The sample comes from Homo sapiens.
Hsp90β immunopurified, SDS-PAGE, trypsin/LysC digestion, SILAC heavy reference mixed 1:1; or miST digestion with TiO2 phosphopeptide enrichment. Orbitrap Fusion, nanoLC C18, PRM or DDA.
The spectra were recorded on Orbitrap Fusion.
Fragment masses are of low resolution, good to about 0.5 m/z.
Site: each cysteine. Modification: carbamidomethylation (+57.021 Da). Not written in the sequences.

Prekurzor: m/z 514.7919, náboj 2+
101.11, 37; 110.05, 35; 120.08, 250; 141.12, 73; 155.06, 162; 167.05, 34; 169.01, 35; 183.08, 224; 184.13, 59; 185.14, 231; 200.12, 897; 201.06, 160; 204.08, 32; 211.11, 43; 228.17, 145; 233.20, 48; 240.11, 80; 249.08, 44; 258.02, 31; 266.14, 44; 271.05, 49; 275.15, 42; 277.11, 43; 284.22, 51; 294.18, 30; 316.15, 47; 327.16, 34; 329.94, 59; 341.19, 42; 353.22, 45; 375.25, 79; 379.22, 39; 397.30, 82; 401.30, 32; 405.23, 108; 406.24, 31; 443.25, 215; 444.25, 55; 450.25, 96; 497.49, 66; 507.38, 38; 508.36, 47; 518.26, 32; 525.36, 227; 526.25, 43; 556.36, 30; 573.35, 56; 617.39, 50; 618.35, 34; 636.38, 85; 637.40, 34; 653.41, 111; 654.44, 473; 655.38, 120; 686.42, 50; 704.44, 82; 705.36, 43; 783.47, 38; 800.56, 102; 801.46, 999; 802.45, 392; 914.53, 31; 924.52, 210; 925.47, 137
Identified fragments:
185.14 y1 +R[+10.0083]
284.22 y2 +V
397.30 y3 +L
525.36 y4 +Q
654.44 y5 +E
801.46 y6 +F
401.30 y6(2+)
914.53 y7 +L
228.17 b2 +NL
375.25 b3 +F
167.05 y1-H2O
266.14 y2-H2O
379.22 y3-H2O
507.38 y4-H2O
508.36 y4-NH3
636.38 y5-H2O
783.47 y6-H2O
211.11 b2-NH3
200.12 a2
120.08 immonium F
526.25 y4 13C
655.38 y5 13C
802.45 y6 13C
Interpretation: NLFEQLVR[+10.0083]
P(correct): 99%
Competing matches: -
Molecular formula: C40[13C]6H75N9[15N]4O13 | Mass error: +0.2 ppm | Backbone bonds with an ion: 7 of 7 | Neutral mass: 1027.569 Da | Residues the ladder does not order: none